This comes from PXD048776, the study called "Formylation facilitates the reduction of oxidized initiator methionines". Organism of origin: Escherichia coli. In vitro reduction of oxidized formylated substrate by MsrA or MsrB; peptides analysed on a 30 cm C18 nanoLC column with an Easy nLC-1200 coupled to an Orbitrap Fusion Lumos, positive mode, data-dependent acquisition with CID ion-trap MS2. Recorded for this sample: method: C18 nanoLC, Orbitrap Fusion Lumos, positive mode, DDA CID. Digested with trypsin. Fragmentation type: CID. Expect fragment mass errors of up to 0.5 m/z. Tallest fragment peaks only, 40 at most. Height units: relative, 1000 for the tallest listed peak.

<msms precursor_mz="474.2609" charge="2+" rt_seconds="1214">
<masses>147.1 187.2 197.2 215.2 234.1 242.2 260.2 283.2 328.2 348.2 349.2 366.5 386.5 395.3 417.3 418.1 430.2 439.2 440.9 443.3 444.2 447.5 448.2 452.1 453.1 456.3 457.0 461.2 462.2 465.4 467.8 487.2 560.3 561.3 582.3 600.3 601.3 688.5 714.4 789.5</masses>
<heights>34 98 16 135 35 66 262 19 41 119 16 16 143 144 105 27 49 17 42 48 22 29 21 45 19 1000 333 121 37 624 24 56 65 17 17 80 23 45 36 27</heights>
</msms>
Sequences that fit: {"GTTQVINSK": "very high"}
Calculated mass: 946.5084 Da; Mass error: -1.2 ppm; Source protein: DNA protection during starvation protein (dps, P0ABT3); Residues: 93-101; Observed mass: 946.507 Da; Peptide ends: one end was not made by the enzyme
Interpreted peaks: 147.1 y1; 234.1 y2; 242.2 b3-H2O; 260.2 b3; 348.2 y3; 386.5 y7-H2O 2+; 395.3 y7 2+; 443.3 y4-H2O; 461.2 y4; 462.2 y4 isotope; 465.4 precursor-H2O 2+; 487.2 b5; 560.3 y5; 561.3 y5 isotope; 582.3 b6-H2O; 600.3 b6; 601.3 b6 isotope; 688.5 y6; 714.4 b7; 789.5 y7